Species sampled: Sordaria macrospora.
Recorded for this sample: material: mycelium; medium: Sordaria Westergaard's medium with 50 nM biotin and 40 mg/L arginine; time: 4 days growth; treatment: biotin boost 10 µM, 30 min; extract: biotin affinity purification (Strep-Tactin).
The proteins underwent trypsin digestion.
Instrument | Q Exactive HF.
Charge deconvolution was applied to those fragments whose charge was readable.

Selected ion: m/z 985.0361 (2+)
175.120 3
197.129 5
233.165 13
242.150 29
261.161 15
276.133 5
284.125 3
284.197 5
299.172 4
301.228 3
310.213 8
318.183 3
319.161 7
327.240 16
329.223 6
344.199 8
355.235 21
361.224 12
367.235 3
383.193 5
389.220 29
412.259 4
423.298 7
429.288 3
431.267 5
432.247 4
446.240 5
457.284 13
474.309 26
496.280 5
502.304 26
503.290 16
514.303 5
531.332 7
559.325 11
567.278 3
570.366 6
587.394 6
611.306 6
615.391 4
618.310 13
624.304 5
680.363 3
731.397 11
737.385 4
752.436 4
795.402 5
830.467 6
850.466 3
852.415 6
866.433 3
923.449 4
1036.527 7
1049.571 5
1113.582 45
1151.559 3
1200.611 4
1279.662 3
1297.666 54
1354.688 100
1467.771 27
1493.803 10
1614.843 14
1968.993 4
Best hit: AGLIFIGPSPE[+57.0215]VIDALGDK
Confidence: more likely than not, 75%
Next best: none of these (less likely, 25%)
Precursor neutral mass: 1968.058 Da
Annotation:
  233.165 int(IF-CO)
  242.150 b3
  261.161 int(IF)
  284.125 int(PE[+57.0215])
  284.197 int(GLI)
  318.183 int(FIG)
  319.161 y3
  327.240 a4
  355.235 b4
  383.193 int(PE[+57.0215]V)
  431.267 int(GLIF)
  432.247 y4
  474.309 a5
  496.280 int(PE[+57.0215]VI)
  502.304 b5
  567.278 int(PSPE[+57.0215]V)
  587.394 a6
  611.306 int(PE[+57.0215]VID)
  615.391 b6
  618.310 y6
  680.363 int(PSPE[+57.0215]VI)
  731.397 y7
  830.467 y8
  1113.582 y10
  1200.611 y11
  1279.662 y12-H2O
  1297.666 y12
  1354.688 y13
  1467.771 y14
  1614.843 y15